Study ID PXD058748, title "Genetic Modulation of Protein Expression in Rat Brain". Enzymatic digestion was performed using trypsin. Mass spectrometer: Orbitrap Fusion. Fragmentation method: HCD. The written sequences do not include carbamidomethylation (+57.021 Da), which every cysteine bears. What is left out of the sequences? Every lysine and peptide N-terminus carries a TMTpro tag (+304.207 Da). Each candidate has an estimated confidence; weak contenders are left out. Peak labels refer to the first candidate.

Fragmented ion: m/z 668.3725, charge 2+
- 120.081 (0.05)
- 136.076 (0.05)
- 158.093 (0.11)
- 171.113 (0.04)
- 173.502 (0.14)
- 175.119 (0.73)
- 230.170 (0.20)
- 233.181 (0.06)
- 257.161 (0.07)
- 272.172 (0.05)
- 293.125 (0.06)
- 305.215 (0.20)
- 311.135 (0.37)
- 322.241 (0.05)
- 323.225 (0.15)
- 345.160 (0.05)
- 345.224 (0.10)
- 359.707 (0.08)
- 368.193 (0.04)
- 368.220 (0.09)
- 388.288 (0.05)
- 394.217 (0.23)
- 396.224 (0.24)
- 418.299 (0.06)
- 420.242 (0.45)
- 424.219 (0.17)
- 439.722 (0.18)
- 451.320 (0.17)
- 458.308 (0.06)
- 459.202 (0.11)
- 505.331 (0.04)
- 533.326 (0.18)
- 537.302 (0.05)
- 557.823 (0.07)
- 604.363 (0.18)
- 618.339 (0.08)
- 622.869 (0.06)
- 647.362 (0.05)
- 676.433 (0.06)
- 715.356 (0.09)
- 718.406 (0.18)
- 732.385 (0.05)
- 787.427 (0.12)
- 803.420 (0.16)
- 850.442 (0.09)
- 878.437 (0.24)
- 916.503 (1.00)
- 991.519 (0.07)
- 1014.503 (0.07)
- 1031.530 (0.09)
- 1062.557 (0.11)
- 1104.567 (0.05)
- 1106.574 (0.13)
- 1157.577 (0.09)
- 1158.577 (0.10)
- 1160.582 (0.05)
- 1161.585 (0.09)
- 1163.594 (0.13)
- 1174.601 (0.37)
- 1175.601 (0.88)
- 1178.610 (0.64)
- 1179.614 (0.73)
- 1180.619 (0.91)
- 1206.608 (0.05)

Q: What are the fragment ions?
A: 175.119 -> y1 +R | 345.224 -> y3 +AV | 458.308 -> y4 +L | 618.339 -> y5 +C | 732.385 -> y6 +N | 803.420 -> y7 +A | 916.503 -> y8 +I | 420.242 -> b1 +D | 533.326 -> b2 +I | 604.363 -> b3 +A | 718.406 -> b4 +N | 878.437 -> b5 +C | 991.519 -> b6 +L | 1062.557 -> b7 +A | 158.093 -> y1-NH3 | 257.161 -> y2-NH3 | 715.356 -> y6-NH3 | 505.331 -> a2 | 850.442 -> a5 | 345.160 -> CLA internal | 459.202 -> IANC internal | 305.215 -> whole tag

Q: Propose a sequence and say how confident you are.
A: DIANCLAVR
Estimated confidence: 99%

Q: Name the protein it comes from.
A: Sorting nexin-16 (Snx16, P57769), residues 200 to 208.

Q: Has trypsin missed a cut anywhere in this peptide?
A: Zero missed sites.

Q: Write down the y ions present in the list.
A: y1, y3, y4, y5, y6, y7 and y8.

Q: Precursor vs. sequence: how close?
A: From the calculated m/z, 668.3723, an error of +0.3 ppm follows.